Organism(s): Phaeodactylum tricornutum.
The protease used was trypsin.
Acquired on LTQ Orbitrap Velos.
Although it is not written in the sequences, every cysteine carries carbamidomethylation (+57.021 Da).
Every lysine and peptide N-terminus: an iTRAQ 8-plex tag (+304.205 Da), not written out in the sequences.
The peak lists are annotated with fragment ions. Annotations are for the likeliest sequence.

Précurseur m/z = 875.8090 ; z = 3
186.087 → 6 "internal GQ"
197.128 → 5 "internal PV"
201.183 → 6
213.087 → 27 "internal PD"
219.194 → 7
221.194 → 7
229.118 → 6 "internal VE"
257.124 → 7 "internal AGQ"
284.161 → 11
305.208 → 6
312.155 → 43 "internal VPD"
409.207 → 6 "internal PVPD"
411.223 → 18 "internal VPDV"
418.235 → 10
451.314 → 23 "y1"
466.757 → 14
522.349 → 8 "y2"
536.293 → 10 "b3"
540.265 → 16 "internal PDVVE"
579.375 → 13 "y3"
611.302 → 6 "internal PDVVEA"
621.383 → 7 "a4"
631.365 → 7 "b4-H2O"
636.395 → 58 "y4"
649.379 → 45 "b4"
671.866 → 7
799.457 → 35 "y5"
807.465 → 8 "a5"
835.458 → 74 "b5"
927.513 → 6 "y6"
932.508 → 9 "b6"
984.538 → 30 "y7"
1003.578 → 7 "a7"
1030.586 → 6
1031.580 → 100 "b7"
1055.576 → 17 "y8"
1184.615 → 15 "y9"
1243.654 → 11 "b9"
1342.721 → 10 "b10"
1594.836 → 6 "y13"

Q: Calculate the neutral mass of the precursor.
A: Mass (neutral) 2624.405 Da, computed as (m/z − 1.00728) × 3.

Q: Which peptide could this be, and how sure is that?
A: SGSIWPVPDVVEAGQYGGAK
Estimated probability: 99%